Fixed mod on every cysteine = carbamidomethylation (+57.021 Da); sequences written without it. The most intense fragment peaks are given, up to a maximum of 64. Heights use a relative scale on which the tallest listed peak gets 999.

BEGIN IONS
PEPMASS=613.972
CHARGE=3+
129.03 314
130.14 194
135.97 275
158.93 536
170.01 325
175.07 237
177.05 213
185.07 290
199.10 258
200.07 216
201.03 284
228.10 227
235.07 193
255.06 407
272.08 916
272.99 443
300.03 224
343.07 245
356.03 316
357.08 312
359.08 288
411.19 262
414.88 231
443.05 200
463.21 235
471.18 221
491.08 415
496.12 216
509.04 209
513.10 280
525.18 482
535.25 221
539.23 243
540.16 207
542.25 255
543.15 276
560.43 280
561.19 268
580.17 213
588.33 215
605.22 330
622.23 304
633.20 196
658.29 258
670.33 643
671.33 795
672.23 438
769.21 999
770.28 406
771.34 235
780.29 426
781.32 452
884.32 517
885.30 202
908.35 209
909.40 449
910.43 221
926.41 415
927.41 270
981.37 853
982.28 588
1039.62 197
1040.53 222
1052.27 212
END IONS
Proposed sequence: QLTQAFVAPDFNGFER
Confidence in the match: 99%
Modifications: none
Molecular formula: C84H122N22O25
Explained intensity: 31%
Bonds covered: 9 of 15
Protein's organism: Trichodesmium erythraeum
Observed mass: 1838.894 Da
Fragment ions: 175.07 y1; 343.07 b3; 471.18 b4; 491.08 y8++; 542.25 b5; 622.23 y5; 671.33 b6-H2O; 672.23 b6-H2O M+1; 769.21 y6; 770.28 y6 M+1; 884.32 y7; 885.30 y7 M+1; 981.37 y8; 982.28 y8 M+1; 1052.27 y9

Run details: The sample analysed here came from Trichodesmium erythraeum IMS101. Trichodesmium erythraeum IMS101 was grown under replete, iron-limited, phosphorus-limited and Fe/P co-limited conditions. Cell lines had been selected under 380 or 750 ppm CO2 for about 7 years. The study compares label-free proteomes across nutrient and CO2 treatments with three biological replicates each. Sample conditions: strain: IMS101. Peptides were produced with trypsin as the protease. Instrument of acquisition: Orbitrap Fusion. Expect fragment mass errors of up to 0.5 m/z.